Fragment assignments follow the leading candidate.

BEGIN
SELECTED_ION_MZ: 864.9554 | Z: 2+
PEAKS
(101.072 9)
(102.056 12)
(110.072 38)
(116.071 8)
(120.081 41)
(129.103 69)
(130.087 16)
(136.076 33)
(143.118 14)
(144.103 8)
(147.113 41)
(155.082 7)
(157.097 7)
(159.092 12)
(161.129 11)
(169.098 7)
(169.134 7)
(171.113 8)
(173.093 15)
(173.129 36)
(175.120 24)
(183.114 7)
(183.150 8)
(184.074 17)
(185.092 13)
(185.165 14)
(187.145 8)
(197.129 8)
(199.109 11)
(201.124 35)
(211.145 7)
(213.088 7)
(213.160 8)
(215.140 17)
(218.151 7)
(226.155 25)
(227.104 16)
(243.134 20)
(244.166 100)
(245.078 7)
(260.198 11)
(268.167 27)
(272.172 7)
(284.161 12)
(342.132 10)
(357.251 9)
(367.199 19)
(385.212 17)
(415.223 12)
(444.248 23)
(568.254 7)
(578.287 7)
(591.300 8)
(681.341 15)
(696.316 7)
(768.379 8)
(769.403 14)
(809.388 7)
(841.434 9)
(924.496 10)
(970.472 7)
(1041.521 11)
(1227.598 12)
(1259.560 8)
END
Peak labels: [(147.113, "y_1"), (244.166, "y_2"), (357.251, "y_3"), (924.496, "y_8"), (173.093, "b_2"), (415.223, "b_4"), (578.287, "b_5"), (1259.560, "b_11"), (129.103, "y_1-H2O"), (130.087, "y_1-NH3"), (226.155, "y_2-H2O"), (385.212, "y_7-H2O^2"), (155.082, "b_2-H2O"), (268.167, "b_3-H2O"), (101.072, "Q immonium"), (102.056, "E immonium"), (110.072, "H immonium"), (136.076, "Y immonium")]
Proposed sequence: ATLEYVQHMEGLLPK - 99%
Precursor error: +2.7 ppm
Share of listed intensity explained: 44%
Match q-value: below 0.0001
Taxon: Neurospora crassa

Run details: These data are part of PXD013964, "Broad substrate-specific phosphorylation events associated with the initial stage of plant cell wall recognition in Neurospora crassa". The sample originates from Neurospora crassa. Sample details: strain: FGSC 2489; genotype: wild type; medium: Vogel's salts, pre-grown on 2% sucrose; treatment: cellobiose; dose: 0.5%; time: 2 minute. The enzyme used for digestion was trypsin. Instrument used: Q Exactive.